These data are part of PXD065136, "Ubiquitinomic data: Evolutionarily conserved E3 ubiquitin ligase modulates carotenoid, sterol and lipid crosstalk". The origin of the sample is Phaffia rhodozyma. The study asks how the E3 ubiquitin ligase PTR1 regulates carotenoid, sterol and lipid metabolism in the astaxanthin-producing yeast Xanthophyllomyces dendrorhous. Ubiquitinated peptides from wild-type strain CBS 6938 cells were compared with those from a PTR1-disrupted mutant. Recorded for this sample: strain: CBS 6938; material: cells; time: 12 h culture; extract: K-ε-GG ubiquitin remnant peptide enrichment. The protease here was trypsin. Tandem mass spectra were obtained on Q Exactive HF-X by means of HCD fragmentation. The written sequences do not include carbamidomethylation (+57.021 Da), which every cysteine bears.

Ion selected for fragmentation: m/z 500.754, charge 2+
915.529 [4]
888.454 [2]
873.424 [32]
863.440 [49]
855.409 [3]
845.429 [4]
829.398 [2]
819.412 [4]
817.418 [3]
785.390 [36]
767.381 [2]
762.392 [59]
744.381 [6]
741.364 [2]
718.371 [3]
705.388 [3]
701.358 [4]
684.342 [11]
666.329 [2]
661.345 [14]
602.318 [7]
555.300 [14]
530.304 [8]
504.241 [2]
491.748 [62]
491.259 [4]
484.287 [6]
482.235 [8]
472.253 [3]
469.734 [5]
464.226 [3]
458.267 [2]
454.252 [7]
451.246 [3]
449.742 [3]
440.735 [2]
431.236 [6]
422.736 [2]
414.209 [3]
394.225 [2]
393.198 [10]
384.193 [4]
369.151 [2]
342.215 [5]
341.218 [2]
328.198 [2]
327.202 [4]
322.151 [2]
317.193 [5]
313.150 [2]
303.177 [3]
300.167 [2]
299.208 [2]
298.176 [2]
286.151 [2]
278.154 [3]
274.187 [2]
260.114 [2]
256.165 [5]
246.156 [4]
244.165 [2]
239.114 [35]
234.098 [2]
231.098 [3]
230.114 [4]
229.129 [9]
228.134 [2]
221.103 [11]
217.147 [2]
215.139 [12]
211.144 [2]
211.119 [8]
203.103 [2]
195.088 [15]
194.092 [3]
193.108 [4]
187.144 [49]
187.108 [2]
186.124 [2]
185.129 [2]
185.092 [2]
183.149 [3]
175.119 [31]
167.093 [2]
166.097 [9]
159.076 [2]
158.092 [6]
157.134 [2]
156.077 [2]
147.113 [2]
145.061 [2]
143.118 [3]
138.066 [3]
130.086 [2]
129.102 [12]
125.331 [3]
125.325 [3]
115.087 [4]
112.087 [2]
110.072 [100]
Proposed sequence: HTTMVQGAR
Match probability: 0.99
Matched intensity: 52%; Bond coverage: 8 of 8; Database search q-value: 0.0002; Protein match: Integral membrane ankyrin-repeat protein Kidins220 (Protein kinase D substrate) (A0A0F7ST31); Location: 675-683; Protein's organism: Phaffia rhodozyma; Precursor neutral mass: 999.493 Da; Order not fixed by the main ion series: none
Fragment annotation:
175.119 y1 +R
246.156 y2 +A
303.177 y3 +G
431.236 y4 +Q
530.304 y5 +V
661.345 y6 +M
762.392 y7 +T
863.440 y8 +T
239.114 b2 +HT
158.092 y1-NH3
229.129 y2-NH3
286.151 y3-NH3
414.209 y4-NH3
744.381 y7-H2O
845.429 y8-H2O
221.103 b2-H2O
322.151 b3-H2O
211.119 a2
491.748 prec-H2O^2
185.092 int TT-H2O
203.103 int TT
228.134 int VQ
110.072 immonium H
112.087 immonium R-NH3